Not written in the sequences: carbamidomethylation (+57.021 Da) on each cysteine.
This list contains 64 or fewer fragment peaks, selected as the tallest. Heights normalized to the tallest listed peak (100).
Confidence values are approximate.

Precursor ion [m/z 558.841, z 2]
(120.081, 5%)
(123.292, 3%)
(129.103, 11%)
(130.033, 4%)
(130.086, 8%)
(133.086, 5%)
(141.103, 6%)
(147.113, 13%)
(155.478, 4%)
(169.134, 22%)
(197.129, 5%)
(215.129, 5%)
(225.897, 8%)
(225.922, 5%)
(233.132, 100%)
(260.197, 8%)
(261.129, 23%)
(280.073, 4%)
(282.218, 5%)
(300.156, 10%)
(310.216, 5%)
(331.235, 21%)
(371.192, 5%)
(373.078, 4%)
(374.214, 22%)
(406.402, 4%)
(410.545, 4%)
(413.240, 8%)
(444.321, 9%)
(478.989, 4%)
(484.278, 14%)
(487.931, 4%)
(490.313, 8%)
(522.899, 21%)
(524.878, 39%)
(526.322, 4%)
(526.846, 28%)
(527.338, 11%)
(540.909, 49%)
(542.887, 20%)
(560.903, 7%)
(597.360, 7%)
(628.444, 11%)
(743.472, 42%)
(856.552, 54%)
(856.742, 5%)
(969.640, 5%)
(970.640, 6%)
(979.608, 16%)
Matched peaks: 129.103: y1-18, 130.086: y1-17, 147.113: y1, 197.129: b2-64, 233.132: a2, 260.197: y2, 261.129: b2, 300.156: internal LDA, 310.216: b3-64, 331.235: y3, 374.214: b3, 413.240: internal LLDA, 444.321: y4, 526.846: parent-64^2+, 628.444: y6, 743.472: y7, 856.552: y8, 969.640: y9, 970.640: y9 isotope
Suggested sequence: M(ox)LLDALLALK (prob. 0.99)
Mods: oxidation on M1 | Formula: C51H93N11O14S | Calculated mass: 1115.6624 Da | Matched intensity: 56% | Cleavages seen: 8 of 9 | Observed mass: 1115.667 Da | Stretches of unproven order: A5-L6

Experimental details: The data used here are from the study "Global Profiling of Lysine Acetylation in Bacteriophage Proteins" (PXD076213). The sample was digested using trypsin. Instrument: Q Exactive HF (fragmentation by HCD).